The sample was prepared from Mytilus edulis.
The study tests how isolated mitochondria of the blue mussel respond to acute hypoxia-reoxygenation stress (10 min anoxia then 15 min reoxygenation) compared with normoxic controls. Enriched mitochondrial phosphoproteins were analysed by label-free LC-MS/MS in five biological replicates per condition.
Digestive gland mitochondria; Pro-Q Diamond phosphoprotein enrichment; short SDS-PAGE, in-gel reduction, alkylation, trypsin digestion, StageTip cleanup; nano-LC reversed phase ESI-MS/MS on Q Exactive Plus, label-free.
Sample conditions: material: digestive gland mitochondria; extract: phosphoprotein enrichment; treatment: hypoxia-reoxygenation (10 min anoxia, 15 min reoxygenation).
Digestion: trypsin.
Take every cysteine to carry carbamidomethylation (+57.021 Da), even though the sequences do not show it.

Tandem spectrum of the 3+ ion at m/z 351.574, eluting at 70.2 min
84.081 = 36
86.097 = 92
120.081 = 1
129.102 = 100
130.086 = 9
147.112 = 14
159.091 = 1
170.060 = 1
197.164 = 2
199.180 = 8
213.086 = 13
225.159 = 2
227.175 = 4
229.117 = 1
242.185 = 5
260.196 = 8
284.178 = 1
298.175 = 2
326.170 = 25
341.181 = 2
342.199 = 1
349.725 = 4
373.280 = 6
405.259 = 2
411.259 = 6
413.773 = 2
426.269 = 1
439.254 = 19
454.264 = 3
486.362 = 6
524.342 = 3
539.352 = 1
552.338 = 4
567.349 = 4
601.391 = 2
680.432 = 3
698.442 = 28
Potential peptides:
- LLKPDILIK, probability 99%
Chemical formula: C51H93N11O12
Explained intensity: 95%
Protein's organism: Mytilus edulis
Neutral mass: 1051.700 Da
Residues whose order the peaks leave open: none
Marked peaks:
y1 147.112
y2 260.196
y3 373.280
y4 486.362
y5 601.391
y6 698.442
y6^2+ 349.725
y7^2+ 413.773
b2 227.175
b5 567.349
b5^2+ 284.178
b6 680.432
y1-18 129.102
y1-17 130.086
y2-18 242.185
y7-17^2+ 405.259
a2 199.180
a5 539.352
PD internal 213.086
DI internal 229.117
PDI internal 326.170
KPD internal 341.181
DIL internal 342.199
PDIL internal 439.254
LKPD internal 454.264
PDILI internal 552.338
imm(K-17) 84.081
imm(L/I) 86.097